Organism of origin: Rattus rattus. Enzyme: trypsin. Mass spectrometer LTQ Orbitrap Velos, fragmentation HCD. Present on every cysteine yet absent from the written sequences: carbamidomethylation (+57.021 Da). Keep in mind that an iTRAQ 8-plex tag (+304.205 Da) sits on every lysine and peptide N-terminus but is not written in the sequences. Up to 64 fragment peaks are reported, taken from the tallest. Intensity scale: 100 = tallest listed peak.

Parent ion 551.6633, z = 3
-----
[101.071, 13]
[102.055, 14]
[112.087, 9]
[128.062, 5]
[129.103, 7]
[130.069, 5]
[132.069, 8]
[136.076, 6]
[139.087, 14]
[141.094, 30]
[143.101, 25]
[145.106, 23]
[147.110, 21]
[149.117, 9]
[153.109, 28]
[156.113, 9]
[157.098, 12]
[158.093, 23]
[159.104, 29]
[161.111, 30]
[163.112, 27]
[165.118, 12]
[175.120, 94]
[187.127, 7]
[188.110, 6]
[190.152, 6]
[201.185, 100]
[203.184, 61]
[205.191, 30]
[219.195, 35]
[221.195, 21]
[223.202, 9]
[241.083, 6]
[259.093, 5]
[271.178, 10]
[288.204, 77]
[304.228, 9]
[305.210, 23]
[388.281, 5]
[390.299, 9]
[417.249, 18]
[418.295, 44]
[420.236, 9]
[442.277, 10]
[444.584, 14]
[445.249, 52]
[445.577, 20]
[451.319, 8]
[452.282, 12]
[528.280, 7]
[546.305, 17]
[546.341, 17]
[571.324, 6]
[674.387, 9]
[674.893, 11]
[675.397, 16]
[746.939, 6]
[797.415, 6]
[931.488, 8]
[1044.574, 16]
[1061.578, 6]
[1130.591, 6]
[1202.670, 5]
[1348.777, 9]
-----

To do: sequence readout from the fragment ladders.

The precursor is at m/z 551.6633, its charge is 3+, and its neutral mass is 1651.968 Da.

Series: y; read from: C-terminus; start: water plus a proton (19.018):
y1 175.120: +156.102 = R
y2 288.204: +113.084 = L/I
y3 417.249: +129.045 = E
y4 546.305: +129.056 = E
What is left from the last y ion to MH+: 1106.67 = unidentified residues

The b series is read from the N-terminus and starts from a proton (1.007):
b1 418.295: +417.288 = L/I with the terminal +304.21
b2 546.341: +128.046 = Q
b3 675.397: +129.056 = E

The complement of y 546.305 lies 432.28 from b 675.397: K(+304.21)

It matches LQEKEELR, which is 1651.972 Da by calculation. The masses do not tell L from I, so that choice is not read from the ladders.

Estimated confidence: 99%
Matched peaks: y1+ = 175.12; y2+ = 288.20; y3+ = 417.25; y4+ = 546.31; b1+ = 418.30; b2+ = 546.34; b3+ = 675.40; y1-NH3+ = 158.09; y2-NH3+ = 271.18; y4-H2O+ = 528.28; b6-NH3+ = 1348.78; b6-H2O++ = 674.39; b6-NH3++ = 674.89; a1+ = 390.30; Q immonium = 101.07; E immonium = 102.06; R-NH3 immonium = 112.09; cleaved tag = 305.21